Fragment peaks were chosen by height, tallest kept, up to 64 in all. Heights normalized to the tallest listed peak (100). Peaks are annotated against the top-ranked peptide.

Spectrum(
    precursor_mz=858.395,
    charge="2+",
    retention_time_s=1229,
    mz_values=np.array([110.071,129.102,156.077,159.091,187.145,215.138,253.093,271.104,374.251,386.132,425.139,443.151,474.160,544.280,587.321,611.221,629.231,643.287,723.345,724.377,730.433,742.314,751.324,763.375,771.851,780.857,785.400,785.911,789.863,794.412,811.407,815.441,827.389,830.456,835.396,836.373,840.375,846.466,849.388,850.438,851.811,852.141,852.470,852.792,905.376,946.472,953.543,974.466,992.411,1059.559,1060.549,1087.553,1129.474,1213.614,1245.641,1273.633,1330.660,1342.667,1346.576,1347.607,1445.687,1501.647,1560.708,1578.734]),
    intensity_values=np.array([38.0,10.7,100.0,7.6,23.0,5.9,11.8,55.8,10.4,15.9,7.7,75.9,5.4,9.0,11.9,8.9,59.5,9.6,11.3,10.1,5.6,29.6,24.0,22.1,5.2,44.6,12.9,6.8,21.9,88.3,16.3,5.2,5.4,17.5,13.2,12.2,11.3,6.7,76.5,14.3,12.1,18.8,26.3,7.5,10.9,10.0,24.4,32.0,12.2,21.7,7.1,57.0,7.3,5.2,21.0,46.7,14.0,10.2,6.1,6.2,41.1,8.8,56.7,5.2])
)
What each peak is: y1 156.077, y2 271.104, y3 386.132, y4 443.151, y5 629.231, y6 742.314, y7 905.376, y8 992.411, y9 1129.474, y10++ 643.287, y12 1501.647, y12++ 751.324, b2 215.138, b5 587.321, b6 724.377, b7 811.407, b8 974.466, b9 1087.553, b9++ 544.280, b10 1273.633, b11 1330.660, b12 1445.687, b12++ 723.345, b13 1560.708, b13++ 780.857, y2-H2O 253.093, y4-H2O 425.139, y5-H2O 611.221, b13-H2O++ 771.851, a2 187.145, a8 946.472, a9 1059.559, a10 1245.641, precursor-H2O++ 849.388, int WGDD 474.160, immonium H 110.071, immonium W 159.091
Call: TISERHSYLWGDDH (firm)
Elemental formula: C75H106N22O25
Share of listed intensity explained: 72%
Bond coverage: 11 of 13
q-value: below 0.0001
Organism: Akkermansia muciniphila
Observed mass: 1714.775 Da

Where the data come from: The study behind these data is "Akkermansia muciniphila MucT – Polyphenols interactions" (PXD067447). Species: Akkermansia muciniphila ATCC BAA-835. Proteolytic enzyme: trypsin. Which instrument and fragmentation? Orbitrap Exploris 480 and HCD.